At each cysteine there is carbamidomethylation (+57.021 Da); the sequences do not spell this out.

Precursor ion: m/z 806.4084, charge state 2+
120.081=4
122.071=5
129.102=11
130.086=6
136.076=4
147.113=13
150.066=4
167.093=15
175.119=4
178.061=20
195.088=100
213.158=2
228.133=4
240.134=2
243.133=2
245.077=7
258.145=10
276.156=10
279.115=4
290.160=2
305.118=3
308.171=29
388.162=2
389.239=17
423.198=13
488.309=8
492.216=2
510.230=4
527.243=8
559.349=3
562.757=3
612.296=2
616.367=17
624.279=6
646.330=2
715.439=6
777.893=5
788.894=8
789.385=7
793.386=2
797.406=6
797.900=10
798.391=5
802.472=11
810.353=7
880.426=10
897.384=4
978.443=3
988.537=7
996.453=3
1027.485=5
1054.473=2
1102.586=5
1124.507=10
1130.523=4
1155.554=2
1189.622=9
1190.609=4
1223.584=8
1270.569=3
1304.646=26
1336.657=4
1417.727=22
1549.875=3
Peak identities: 147.113 y1; 276.156 y2; 389.239 y3; 488.309 y4; 559.349 y5; 616.367 y6; 715.439 y7; 802.472 y8; 988.537 y9; 1102.586 y10; 1189.622 y11; 1304.646 y12; 1417.727 y13; 777.893 y14++; 195.088 b2; 308.171 b3; 423.198 b4; 510.230 b5; 624.279 b6; 810.353 b7; 897.384 b8; 996.453 b9; 527.243 b10++; 1124.507 b11; 562.757 b11++; 1223.584 b12; 612.296 b12++; 1336.657 b13; 129.102 y1-H2O; 130.086 y1-NH3; 258.145 y2-H2O; 290.160 b3-H2O; 492.216 b5-H2O; 978.443 b9-H2O; 167.093 a2; 797.406 precursor-H2O++; 797.900 precursor-NH3++; 213.158 int VL; 228.133 int VGA; 243.133 int LE; 388.162 int SNW
Likeliest peptide: GHIDSNWSVGAVLEK, probability 99%
Modified residues: none | Precursor mass error: -1.9 ppm | Matched intensity: 79% | Neutral mass: 1610.802 Da

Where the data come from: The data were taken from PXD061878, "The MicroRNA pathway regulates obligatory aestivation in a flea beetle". Sample organism: Psylliodes chrysocephalus. Recorded for this sample: material: whole body, adult females (pool of 4). The digestion used trypsin. Tandem mass spectra were obtained on Q Exactive by means of HCD fragmentation.